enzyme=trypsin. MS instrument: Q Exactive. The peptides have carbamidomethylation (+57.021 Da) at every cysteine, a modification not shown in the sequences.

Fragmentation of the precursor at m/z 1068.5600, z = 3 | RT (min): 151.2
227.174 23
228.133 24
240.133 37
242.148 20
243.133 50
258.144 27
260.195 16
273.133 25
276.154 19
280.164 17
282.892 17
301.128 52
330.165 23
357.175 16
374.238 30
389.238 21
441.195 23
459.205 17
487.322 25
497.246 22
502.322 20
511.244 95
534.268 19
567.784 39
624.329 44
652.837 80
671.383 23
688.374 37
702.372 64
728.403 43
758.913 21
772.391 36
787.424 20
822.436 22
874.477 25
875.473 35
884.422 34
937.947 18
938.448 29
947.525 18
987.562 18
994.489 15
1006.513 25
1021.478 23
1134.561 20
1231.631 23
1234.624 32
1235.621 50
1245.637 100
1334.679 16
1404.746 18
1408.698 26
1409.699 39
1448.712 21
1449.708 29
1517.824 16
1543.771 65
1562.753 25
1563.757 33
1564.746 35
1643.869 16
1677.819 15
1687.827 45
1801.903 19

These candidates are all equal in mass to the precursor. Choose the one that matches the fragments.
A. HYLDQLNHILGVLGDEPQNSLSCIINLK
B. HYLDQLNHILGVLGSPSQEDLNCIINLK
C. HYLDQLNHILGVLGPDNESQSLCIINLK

The answer is B. Matched ions (b and y): 15 for A, 20 for B and 15 for C.

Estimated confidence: 99%
Labelled peaks: 227.174 (internal IL) | 228.133 (internal LN) | 240.133 (internal LGS-H2O) | 242.148 (internal QL) | 258.144 (internal LGS) | 260.195 (y2) | 273.133 (a2) | 301.128 (b2) | 357.175 (internal LDQ) | 374.238 (y3) | 487.322 (y4) | 511.244 (b8 2+) | 567.784 (b9 2+) | 624.329 (b10 2+) | 652.837 (b11 2+) | 702.372 (b12 2+) | 758.913 (b13 2+) | 772.391 (y13 2+) | 787.424 (b14 2+) | 874.477 (y7) | 884.422 (b7) | 987.562 (y8) | 1021.478 (b8) | 1134.561 (b9) | 1231.631 (y10) | 1543.771 (y13) | 1687.827 (y15)